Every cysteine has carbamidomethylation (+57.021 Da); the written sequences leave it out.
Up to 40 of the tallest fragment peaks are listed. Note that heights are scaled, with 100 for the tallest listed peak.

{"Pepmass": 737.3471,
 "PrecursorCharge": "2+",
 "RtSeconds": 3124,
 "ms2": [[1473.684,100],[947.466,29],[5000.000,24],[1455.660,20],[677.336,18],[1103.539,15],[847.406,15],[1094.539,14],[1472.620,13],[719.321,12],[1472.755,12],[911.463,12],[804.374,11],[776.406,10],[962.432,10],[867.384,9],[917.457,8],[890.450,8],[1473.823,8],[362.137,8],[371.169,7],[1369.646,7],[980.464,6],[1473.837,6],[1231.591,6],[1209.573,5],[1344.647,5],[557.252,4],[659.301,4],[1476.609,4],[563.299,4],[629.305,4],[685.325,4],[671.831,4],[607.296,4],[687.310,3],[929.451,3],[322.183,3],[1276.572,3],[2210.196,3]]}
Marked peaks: 563.299 y5, 677.336 y6, 776.406 y7, 890.450 y8, 947.466 y9, 1094.539 y10, 629.305 y11++, 1344.647 y12, 929.451 y9-H2O, 362.137 b3-H2O, 1473.684 parent
Sequence: ESYFGNVNSFGPR, 99%
Molecular formula: C66H92N18O21; Error: +7.6 ppm; Bond coverage: 8 of 12; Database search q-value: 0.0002; Precursor neutral mass: 1472.680 Da

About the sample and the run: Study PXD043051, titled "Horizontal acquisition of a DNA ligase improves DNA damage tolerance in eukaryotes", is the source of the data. Biological source: Adineta vaga. Experimental condition: material: whole animal soluble protein extract. Proteins were proteolysed with trypsin. Measured on timsTOF Pro.